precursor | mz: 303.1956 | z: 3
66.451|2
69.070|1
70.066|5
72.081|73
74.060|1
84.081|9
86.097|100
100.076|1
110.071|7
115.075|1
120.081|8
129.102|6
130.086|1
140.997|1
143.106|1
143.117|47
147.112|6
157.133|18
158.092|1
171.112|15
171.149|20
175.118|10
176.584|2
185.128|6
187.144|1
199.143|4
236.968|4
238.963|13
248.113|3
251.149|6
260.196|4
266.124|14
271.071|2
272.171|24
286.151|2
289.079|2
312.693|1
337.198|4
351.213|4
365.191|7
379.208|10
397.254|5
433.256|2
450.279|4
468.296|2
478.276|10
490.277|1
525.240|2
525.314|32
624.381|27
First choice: LAVVGAHLK 99%
Modified residues: none
Elemental formula: C42H74N12O10
Calculated mass: 906.5651 Da
Precursor error: -0.1 ppm
Matched intensity: 80%
Cleavages seen: 7 of 8
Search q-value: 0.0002
Organism: Saccharomyces cerevisiae
Precursor neutral mass: 906.565 Da
Annotation: V immonium = 72.081, y1^2 = 74.060, K-17 immonium = 84.081, L/I immonium = 86.097, H immonium = 110.071, y1-18 = 129.102, y1-17 = 130.086, internal AV-28 = 143.117, y1 = 147.112, a2 = 157.133, internal AV = 171.112, internal VV-28 = 171.149, b2 = 185.128, internal VV = 199.143, internal HL = 251.149, y2 = 260.196, internal GAH = 266.124, y6^2 = 312.693, internal VGAH = 365.191, internal GAHL = 379.208, y3 = 397.254, y4-18 = 450.279, y4 = 468.296, y5 = 525.314, y6 = 624.381

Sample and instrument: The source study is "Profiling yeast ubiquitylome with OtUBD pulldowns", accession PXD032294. The sample analysed here came from Saccharomyces cerevisiae. The sample: material: whole cell lysate, affinity pulldown eluate; medium: YPD; time: mid-exponential phase. Enzymatic digestion was performed using trypsin. The peptides were measured on Q Exactive.